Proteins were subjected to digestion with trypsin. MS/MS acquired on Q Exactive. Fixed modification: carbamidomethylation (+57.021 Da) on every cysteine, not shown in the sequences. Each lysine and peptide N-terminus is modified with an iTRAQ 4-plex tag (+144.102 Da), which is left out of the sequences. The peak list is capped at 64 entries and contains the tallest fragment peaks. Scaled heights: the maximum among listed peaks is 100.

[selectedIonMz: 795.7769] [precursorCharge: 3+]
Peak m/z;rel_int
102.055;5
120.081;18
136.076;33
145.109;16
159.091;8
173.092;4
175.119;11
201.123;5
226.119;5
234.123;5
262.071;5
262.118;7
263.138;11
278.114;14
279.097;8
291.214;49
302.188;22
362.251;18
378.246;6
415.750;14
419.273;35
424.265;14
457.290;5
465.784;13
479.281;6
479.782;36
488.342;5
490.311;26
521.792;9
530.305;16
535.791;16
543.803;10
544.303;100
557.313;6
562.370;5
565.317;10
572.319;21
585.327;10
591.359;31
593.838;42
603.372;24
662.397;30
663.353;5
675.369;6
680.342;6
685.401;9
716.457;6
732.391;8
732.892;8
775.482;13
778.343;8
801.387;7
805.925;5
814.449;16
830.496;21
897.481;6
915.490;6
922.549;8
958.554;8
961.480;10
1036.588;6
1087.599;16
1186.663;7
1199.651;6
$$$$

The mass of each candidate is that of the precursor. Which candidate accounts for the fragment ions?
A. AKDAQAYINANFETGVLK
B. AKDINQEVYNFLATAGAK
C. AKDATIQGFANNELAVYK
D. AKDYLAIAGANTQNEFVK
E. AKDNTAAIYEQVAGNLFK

Option: B; peptide: AKDINQEVYNFLATAGAK.

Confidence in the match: secure
Peak annotations:
* 544.303 = b7++
* 291.214 = y1+
* 593.838 = b8++
* 479.782 = b6++
* 419.273 = y3+
* 136.076 = Imm-Y
* 591.359 = y5+
* 662.397 = y6+
* 490.311 = y4+
* 603.372 = b3+
* 302.188 = b3++
* 830.496 = b5+
* 120.081 = Imm-F
* 362.251 = y2+
* 535.791 = b7-NH3++
* 1087.599 = b7+
* 145.109 = tag ion
* 278.114 = internal YN
* 415.750 = b5++
* 775.482 = y7+
* 263.138 = internal VY
* 585.327 = b8-NH3++
* 732.892 = b10++ isotope
* 922.549 = y8+
* 732.391 = b10++
* 958.554 = b6+
* 1186.663 = b8+
* 262.118 = internal NF
* 675.369 = b9++
* 716.457 = b4+
* 1036.588 = y9+
* 1199.651 = y10+
* 488.342 = b2+
* 805.925 = b11++
* 102.055 = Imm-E
* 234.123 = internal NF-CO
* 173.092 = internal AT